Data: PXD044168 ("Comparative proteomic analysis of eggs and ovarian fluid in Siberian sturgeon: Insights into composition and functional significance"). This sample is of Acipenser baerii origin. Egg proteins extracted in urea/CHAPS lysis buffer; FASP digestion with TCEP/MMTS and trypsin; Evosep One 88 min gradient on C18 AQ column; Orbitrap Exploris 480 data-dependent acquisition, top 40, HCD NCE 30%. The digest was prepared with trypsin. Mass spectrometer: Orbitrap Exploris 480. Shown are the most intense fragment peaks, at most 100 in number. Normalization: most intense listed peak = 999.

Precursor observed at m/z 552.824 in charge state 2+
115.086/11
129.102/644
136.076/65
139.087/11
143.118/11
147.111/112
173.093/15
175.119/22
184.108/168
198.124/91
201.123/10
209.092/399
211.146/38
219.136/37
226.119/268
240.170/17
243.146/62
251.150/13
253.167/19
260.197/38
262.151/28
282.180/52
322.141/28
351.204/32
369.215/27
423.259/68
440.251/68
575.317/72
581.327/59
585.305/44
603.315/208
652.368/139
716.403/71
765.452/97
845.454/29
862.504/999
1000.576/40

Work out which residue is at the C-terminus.
Lysine (K)

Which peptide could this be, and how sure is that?
NKPLASAYIK
Posterior probability: 99%

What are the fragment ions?
129.102 (y1-H2O), 136.076 (immonium Y), 147.111 (y1), 211.146 (int PL), 226.119 (b2-NH3), 243.146 (b2), 260.197 (y2), 282.180 (int PLA), 322.141 (int SAY), 369.215 (int PLAS), 423.259 (y3), 440.251 (int PLASA), 581.327 (y5), 603.315 (int PLASAY), 652.368 (y6), 765.452 (y7), 845.454 (b8), 862.504 (y8)

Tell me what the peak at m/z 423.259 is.
The signal at m/z 423.259 is annotated y3: the last 3 residues (YIK), charge 1+.